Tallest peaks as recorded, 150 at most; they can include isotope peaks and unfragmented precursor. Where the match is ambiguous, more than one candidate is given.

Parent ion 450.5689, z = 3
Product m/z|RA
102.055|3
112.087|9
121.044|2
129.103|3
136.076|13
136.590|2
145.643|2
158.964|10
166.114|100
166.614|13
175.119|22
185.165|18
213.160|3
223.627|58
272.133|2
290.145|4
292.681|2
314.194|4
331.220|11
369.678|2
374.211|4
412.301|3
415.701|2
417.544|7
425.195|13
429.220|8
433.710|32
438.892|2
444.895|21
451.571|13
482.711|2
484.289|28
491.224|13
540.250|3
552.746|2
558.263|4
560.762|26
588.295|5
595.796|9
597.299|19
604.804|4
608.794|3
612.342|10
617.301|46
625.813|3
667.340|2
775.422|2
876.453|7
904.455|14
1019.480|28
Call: VLRDQYEDRR
Chance of being right: 0.99
Lower-ranked matches: none found
Molecular formula: C56H92N20O19; Monoisotopic mass: 1348.6848 Da; Precursor error: +0.1 ppm; Bonds covered: 8 of 9; Organism: Xenopus laevis; Neutral mass: 1348.685 Da; Residues the ladder does not order: Y6-E7
Marked peaks:
102.055: imm(E)
112.087: imm(R-NH3)
136.076: imm(Y)
166.114: y2 2+
166.614: y2 2+ 13C
175.119: y1
185.165: a2
213.160: b2
223.627: y3 2+
314.194: y2-NH3
331.220: y2
369.678: y5 2+
417.544: y9 3+
425.195: y6-NH3 2+
429.220: y3-NH3
433.710: y6 2+
444.895: prec-NH3 3+
482.711: y7-NH3 2+
484.289: b4
491.224: y7 2+
558.263: y4-NH3
560.762: y8-NH3 2+
588.295: b9 2+
612.342: b5
617.301: y9-NH3 2+
625.813: y9 2+
876.453: a7
904.455: b7
1019.480: b8

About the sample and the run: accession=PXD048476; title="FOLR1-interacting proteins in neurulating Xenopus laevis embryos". The sample was prepared from Xenopus laevis. Peptides were generated by digestion with trypsin. Which instrument? Q Exactive.